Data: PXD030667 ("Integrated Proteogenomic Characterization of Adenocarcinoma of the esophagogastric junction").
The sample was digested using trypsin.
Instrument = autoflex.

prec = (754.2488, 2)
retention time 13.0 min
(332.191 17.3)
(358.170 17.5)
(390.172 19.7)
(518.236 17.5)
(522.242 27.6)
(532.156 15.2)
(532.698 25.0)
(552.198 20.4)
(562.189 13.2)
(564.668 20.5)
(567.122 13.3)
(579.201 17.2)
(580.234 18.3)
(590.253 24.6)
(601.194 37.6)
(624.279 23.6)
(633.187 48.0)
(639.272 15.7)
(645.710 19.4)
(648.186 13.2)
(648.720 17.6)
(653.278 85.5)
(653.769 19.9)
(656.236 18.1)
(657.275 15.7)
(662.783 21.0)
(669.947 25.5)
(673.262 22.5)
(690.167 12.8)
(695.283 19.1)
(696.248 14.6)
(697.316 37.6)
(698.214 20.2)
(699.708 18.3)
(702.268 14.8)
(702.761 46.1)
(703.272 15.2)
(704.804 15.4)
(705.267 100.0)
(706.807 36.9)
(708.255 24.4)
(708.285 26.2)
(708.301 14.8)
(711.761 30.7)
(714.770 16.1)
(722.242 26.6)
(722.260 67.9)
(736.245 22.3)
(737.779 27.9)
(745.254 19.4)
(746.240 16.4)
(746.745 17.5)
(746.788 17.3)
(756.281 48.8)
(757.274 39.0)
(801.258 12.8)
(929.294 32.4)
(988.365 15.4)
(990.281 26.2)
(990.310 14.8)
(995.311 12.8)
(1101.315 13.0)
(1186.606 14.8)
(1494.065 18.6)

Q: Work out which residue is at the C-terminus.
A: R = arginine.

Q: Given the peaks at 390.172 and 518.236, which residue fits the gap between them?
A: Gap of 128.064 observed, consistent with residue mass 128.059 for glutamine (Q).

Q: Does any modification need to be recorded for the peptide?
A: Yes, list oxidation on M3, phosphorylation on S5 and carbamidomethylation on C9.

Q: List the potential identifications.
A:
#1 LEM[+15.9949]QS[+79.9663]DEEC[+57.0215]DR	confident, 99%

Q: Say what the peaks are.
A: b3+ = 390.172, b4+ = 518.236, y4-NH3+ = 562.189, y9-CH4SO++ = 601.194, y9++ = 633.187, y10-H3PO4++ = 648.720, b6-H3PO4+ = 702.268, parent-H3PO4++ = 705.267, y5+ = 708.255, parent-CH4SO++ = 722.260, parent-H2O++ = 745.254, b7+ = 929.294, y7+ = 990.281, y8-NH3+ = 1101.315

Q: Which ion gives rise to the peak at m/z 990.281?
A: Peak m/z 990.281 -> y7+: the last 7 residues (SDEECDR), charge 1+.

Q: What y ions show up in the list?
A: y5, y7 and y9.